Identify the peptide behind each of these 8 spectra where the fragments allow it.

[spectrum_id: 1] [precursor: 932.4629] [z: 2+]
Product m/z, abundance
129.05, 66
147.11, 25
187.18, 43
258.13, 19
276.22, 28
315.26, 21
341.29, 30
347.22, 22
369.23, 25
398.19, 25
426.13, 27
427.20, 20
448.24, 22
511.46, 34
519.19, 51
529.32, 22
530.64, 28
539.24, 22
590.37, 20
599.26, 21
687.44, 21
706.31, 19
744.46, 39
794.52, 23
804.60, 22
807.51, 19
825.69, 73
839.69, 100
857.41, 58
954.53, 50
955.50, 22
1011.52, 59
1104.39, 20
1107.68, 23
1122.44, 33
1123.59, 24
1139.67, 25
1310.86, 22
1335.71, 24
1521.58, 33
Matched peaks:
  129.05 y1-H2O
  147.11 y1
  187.18 a2
  258.13 y2-H2O
  276.22 y2
  315.26 a3
  347.22 y3
  448.24 y4
  511.46 b5-H2O
  519.19 y5
  529.32 b5
  590.37 y6
  687.44 y7-H2O
  804.60 y8
  825.69 y16 2+
  1335.71 y13
  1521.58 y15
Proposed peptide: TLKGETTT(fo)EAVDAATAEK (30%); or TLKGETT(fo)TEAVDAATAEK (30%); or TLKGET(fo)TTEAVDAATAEK (25%)
The fragments leave the site open.

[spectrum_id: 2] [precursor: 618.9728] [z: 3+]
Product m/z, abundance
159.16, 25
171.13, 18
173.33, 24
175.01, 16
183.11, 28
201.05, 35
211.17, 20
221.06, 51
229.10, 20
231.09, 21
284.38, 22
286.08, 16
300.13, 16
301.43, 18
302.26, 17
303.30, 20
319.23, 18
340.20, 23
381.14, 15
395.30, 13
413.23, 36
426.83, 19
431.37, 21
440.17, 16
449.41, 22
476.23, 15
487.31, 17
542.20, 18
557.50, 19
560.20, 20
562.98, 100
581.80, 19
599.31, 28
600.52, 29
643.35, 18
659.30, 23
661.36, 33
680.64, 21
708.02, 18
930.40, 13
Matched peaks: no assignments
Proposed peptide: no reliable match

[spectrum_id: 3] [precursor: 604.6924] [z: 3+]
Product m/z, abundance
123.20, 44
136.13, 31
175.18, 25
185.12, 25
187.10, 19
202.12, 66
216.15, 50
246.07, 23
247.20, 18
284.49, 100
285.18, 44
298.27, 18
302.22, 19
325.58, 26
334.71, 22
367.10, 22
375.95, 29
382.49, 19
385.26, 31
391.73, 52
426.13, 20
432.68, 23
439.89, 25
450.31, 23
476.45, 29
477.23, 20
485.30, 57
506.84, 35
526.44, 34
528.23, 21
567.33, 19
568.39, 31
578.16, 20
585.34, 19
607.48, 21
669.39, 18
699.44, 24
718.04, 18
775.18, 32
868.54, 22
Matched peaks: no assignments
Proposed peptide: no peptide assigned

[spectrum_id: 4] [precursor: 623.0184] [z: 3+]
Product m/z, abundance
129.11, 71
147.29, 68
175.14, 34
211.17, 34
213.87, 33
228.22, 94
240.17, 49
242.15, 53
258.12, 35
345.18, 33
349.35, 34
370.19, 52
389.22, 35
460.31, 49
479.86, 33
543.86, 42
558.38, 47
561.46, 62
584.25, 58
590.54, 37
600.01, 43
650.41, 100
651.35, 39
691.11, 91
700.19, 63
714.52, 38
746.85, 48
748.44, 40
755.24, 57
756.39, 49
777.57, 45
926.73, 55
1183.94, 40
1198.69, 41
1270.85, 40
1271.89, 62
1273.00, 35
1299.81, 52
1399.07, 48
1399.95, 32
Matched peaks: no assignments
Proposed peptide: unknown

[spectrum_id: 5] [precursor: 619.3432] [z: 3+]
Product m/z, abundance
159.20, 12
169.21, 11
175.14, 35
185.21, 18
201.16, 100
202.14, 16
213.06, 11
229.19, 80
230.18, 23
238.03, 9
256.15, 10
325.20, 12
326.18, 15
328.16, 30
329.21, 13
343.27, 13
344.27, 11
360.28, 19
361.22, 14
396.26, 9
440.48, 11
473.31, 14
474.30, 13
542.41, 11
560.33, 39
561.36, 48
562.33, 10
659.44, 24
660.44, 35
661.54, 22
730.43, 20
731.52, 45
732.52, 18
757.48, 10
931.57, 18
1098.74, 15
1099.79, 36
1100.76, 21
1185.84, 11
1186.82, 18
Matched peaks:
  175.14 y1
  201.16 a2
  229.19 b2
  328.16 b3
  343.27 y3-H2O
  361.22 y3
  474.30 y4
  542.41 b5
  561.36 y5
  562.33 y5 isotope
  660.44 y6
  731.52 y7
  732.52 y7 isotope
  757.48 b7
  931.57 y9
  1099.79 y11
  1100.76 y11 isotope
  1186.82 y12
Proposed peptide: N(deam)IVLTQSPASLAVSLGQ(deam)R (95%)

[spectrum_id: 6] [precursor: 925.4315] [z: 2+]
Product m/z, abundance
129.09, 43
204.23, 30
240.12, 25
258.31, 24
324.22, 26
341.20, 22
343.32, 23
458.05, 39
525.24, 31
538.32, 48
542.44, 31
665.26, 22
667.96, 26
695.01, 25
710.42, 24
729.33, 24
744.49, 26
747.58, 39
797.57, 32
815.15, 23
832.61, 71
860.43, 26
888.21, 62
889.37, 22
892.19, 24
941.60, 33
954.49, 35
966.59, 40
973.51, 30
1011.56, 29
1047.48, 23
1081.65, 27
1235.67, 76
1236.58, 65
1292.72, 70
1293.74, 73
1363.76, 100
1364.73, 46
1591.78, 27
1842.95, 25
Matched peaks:
  240.12 b2-H2O
  258.31 b2
  538.32 y4
  710.42 y6
  966.59 y8
  1011.56 b10
  1081.65 y9
  1235.67 y11
  1236.58 y11 isotope
  1292.72 y12
  1293.74 b13-H2O
  1363.76 y13
  1364.73 y13 isotope
  1591.78 y15
Proposed peptide: KEVEAGPGDQQGDSYLR isolated at M+1 (20%); or KEVEAGPGDQQ(deam)GDSYLR (20%); or KEVEAGPGDQ(deam)QGDSYLR (5%); or another sequence or form (55%)

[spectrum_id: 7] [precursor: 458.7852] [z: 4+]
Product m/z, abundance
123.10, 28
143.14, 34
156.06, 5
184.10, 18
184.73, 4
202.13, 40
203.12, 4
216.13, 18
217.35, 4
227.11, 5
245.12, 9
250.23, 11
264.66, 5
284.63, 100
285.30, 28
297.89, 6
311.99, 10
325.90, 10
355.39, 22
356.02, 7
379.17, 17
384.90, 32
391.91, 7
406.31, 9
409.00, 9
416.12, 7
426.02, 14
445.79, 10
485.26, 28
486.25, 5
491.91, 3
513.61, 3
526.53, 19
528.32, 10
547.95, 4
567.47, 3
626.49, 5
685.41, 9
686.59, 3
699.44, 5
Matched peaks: no assignments
Proposed peptide: no peptide assigned

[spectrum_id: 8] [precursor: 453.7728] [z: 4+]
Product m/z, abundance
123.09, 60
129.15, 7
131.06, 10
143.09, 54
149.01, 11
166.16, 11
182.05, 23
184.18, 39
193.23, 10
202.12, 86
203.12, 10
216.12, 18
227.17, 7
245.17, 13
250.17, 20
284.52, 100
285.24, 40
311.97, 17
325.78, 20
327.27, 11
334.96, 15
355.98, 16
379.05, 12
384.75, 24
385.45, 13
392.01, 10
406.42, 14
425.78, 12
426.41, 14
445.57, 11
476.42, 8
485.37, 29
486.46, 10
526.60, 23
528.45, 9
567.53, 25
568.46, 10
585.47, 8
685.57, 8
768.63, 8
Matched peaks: no assignments
Proposed peptide: unidentified

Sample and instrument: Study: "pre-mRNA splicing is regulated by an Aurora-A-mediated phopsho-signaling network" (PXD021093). The sample was prepared from Homo sapiens. Affinity purification–mass spectrometry was used to find proteins associated with the Aurora-A kinase in mitotically arrested human osteosarcoma cells. GFP-Aurora-A pull-downs from stably expressing U2OS cells were compared with anti-GFP pull-downs from wild-type U2OS cells as a control for non-specific binding, in biological triplicates injected in two fractions. Peptides were produced with trypsin as the protease. The instrument was Orbitrap Fusion. Fragment m/z values are accurate only to about 0.5.